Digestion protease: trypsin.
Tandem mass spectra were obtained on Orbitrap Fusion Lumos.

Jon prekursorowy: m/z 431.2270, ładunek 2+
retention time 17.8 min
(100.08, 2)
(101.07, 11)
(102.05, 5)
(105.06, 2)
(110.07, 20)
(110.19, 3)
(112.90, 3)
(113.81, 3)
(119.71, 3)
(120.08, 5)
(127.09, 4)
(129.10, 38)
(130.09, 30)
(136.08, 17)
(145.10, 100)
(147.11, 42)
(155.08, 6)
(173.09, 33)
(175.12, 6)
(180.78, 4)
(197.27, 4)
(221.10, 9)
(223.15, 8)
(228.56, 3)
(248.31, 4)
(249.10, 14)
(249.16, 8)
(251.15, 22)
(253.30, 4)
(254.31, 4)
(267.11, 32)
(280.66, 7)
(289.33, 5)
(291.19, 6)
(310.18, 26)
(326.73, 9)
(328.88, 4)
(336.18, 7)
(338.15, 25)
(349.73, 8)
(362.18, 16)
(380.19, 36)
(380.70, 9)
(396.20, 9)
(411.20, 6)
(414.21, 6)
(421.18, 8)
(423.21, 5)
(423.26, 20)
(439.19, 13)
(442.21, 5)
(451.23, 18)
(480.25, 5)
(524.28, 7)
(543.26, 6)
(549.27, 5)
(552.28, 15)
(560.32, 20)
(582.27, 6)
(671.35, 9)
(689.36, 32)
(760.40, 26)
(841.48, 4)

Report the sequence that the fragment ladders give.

The uncharged mass of the precursor at m/z 431.2270 (2+) is 860.439 Da.

The y series is read from the C-terminus and starts from water plus a proton (19.018):
y1 147.11: +128.09 = K
y2 310.18: +163.07 = Y
y3 423.26: +113.08 = L/I
y4 560.32: +137.06 = H
y5 689.36: +129.04 = E
y6 760.40: +71.04 = A
Whole peptide (MH+) minus the last y ion: 101.05 = T

b ions, from the N-terminus, starting at a proton (1.007):
b2 173.09: +172.08 = a gap, perhaps A + T
b4 439.19: +266.10 = a gap, perhaps E + H
b5 552.28: +113.09 = L/I
From the last b ion to the whole peptide (MH+ - H2O): 291.16 = a gap, perhaps K + Y

The match is TAEHLYK (calculated mass 860.439 Da). These steps cannot tell L from I.

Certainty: high, 99%
Interpreted peaks: 102.05 Imm-E, 110.07 Imm-H, 129.10 y1-H2O, 130.09 y1-NH3, 136.08 Imm-Y, 145.10 a2, 147.11 y1, 155.08 b2-H2O, 173.09 b2, 223.15 HL-CO internal, 249.10 EH-H2O internal, 251.15 HL internal, 267.11 EH internal, 280.66 y4^2+, 310.18 y2, 336.18 y5-H2O^2+, 338.15 AEH internal, 362.18 EHL-H2O internal, 380.19 EHL internal, 380.70 y6^2+, 411.20 a4, 414.21 HLY internal, 421.18 b4-H2O, 423.26 y3, 439.19 b4, 451.23 AEHL internal, 524.28 a5, 543.26 EHLY internal, 552.28 b5, 560.32 y4, 671.35 y5-H2O, 689.36 y5, 760.40 y6